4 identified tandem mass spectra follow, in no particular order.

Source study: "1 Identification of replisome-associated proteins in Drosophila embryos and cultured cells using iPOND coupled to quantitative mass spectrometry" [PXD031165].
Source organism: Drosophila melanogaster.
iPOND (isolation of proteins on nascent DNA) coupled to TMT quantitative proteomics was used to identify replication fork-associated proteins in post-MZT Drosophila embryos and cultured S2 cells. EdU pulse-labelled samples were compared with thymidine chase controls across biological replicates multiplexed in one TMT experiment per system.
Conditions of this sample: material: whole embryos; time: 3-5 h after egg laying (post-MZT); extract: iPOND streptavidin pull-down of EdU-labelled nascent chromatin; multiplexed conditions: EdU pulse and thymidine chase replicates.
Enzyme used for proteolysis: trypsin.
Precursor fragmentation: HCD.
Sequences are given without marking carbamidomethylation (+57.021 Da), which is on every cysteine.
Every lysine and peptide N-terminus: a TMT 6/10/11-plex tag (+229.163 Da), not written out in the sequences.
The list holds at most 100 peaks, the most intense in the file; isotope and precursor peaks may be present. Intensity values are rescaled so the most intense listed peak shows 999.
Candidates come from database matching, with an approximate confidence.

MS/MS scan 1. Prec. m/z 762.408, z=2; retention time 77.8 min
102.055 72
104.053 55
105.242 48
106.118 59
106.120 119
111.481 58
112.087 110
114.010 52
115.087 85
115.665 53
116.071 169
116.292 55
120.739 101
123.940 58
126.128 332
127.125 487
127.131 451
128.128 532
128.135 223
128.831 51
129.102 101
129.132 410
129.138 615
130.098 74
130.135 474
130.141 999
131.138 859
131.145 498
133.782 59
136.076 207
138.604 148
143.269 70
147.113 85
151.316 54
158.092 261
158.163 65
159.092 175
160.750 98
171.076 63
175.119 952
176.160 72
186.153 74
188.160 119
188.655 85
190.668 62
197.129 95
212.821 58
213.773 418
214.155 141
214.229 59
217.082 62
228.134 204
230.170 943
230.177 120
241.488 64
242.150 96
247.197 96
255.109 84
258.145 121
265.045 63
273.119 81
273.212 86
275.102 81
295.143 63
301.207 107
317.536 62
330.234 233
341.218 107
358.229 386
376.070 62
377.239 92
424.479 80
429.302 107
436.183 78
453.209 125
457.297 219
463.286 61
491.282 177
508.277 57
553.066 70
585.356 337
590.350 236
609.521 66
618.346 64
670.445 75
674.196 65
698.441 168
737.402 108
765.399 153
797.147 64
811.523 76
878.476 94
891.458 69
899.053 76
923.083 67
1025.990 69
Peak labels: imm E 102.055; imm M 104.053; imm R-NH3 112.087; reporter ion 126.128; reporter ion 127.125; reporter ion 127.131; reporter ion 128.128; reporter ion 128.135; reporter ion 129.132; reporter ion 129.138; reporter ion 130.135; reporter ion 130.141; reporter ion 131.138; reporter ion 131.145; imm Y 136.076; y1-NH3 158.092; y1 175.119; tag ion 230.170; y2-NH3 273.119; a1 330.234; internal VQI 341.218; b1 358.229; a2 429.302; y3-NH3 436.183; y3 453.209; b2 457.297; b3 585.356; a4 670.445; b4 698.441; b5 811.523
First choice: QVQILMEYDR
How sure: high, 99%
Cleavages seen: 7 of 9
Order not fixed by the main ion series: M6-E7, Y8-D9

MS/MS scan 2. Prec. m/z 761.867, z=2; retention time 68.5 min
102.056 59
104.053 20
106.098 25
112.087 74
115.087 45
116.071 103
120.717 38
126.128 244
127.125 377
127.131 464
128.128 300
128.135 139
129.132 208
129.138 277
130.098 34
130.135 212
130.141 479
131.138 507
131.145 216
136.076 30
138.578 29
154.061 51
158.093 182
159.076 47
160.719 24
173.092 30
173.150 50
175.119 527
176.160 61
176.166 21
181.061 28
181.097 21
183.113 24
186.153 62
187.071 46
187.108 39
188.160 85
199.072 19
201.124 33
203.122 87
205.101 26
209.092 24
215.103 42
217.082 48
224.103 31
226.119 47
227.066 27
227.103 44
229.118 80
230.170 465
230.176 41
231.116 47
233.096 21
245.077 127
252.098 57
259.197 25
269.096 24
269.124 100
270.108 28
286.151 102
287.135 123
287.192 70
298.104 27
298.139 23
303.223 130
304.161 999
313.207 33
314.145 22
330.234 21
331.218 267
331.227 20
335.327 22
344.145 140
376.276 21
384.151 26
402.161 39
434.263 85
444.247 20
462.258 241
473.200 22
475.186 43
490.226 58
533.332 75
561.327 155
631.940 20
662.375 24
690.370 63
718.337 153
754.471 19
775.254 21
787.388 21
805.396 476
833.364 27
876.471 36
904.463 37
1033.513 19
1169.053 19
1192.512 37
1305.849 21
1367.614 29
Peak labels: imm E 102.056; imm M 104.053; imm R-NH3 112.087; reporter ion 126.128; reporter ion 127.125; reporter ion 127.131; reporter ion 128.128; reporter ion 128.135; reporter ion 129.132; reporter ion 129.138; reporter ion 130.135; reporter ion 130.141; reporter ion 131.138; reporter ion 131.145; y1-NH3 158.093; internal AD-CO 159.076; y1 175.119; internal AD 187.071; internal DV-CO 187.108; internal VE-CO 201.124; internal MV-CO 203.122; internal DV 215.103; internal ED-CO 217.082; internal ED-H2O 227.066; internal VE 229.118; tag ion 230.170; internal MV 231.116; internal ED 245.077; y2-H2O 286.151; y2-NH3 287.135; a1 303.223; y2 304.161; b1 331.218; internal VED 344.145; y3-NH3 402.161; a2 434.263; b2-H2O 444.247; b2 462.258; y4-NH3 473.200; internal MVED 475.186; y4 490.226; a3 533.332; b3 561.327; a4 662.375; b4 690.370; y6 718.337; b5-H2O 787.388; b5 805.396; y7 833.364; a6 876.471; b6 904.463; b7 1033.513; y10 1192.512
First choice: TMVEDVEADER
How sure: high, 99%
Cleavages seen: 9 of 10
Species: Drosophila melanogaster
Order not fixed by the main ion series: A8-D9

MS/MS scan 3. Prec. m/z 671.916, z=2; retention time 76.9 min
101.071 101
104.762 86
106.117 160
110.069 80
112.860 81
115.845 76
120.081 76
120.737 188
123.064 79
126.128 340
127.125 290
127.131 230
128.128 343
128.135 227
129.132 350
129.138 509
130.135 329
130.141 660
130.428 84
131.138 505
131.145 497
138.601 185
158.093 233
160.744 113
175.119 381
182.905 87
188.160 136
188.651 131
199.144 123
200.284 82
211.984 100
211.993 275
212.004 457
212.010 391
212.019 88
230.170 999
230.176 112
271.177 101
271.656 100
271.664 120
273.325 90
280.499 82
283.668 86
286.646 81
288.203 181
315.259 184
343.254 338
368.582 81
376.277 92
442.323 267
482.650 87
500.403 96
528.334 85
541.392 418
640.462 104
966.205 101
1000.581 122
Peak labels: imm Q 101.071; reporter ion 126.128; reporter ion 127.125; reporter ion 127.131; reporter ion 128.128; reporter ion 128.135; reporter ion 129.132; reporter ion 129.138; reporter ion 130.135; reporter ion 130.141; reporter ion 131.138; reporter ion 131.145; y1-NH3 158.093; y1 175.119; tag ion 230.170; y2-NH3 271.177; y2 288.203; a1 315.259; b1 343.254; b2 442.323; b3 541.392; b4 640.462; y9 1000.581
First choice: LVVVASQELR
How sure: high, 99%
Cleavages seen: 6 of 9
Species: Drosophila melanogaster
Order not fixed by the main ion series: A5-E8

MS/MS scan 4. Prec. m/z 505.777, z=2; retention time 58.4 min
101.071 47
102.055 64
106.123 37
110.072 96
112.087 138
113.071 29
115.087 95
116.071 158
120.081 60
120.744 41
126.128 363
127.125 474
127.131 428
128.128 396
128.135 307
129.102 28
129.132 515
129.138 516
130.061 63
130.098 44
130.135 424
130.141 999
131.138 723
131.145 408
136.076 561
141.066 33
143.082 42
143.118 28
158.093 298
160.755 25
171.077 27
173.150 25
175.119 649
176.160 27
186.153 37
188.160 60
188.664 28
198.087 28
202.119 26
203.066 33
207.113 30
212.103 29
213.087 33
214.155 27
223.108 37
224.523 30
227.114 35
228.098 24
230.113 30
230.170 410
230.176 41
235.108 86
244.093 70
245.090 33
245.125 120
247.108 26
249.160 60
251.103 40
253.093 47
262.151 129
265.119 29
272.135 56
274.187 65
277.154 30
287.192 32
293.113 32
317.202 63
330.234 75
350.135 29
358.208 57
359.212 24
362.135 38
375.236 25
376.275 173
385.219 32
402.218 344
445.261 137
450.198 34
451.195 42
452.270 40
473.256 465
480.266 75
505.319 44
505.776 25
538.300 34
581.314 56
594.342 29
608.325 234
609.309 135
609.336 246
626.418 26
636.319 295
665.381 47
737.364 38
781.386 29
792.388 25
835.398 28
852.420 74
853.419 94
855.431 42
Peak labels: imm R-NH3 112.087; reporter ion 126.128; reporter ion 127.125; reporter ion 127.131; reporter ion 128.128; reporter ion 128.135; reporter ion 129.132; reporter ion 129.138; reporter ion 130.135; reporter ion 130.141; reporter ion 131.138; reporter ion 131.145; imm Y 136.076; y1-NH3 158.093; y1 175.119; internal AY-CO 207.113; tag ion 230.170; internal AY 235.108; y2-NH3 245.125; internal YL-CO 249.160; y2 262.151; internal YL 277.154; b1 287.192; internal DAY 350.135; y3-NH3 358.208; y3-NH3 isotope 359.212; y3 375.236; b2 402.218; a3 445.261; b3 473.256; precursor 2+ 505.776; y4 538.300; a4 608.325; y5 609.336; b4 636.319
First choice: GDAYLSR
How sure: high, 99%
Cleavages seen: 6 of 6
Species: Drosophila melanogaster
Order not fixed by the main ion series: none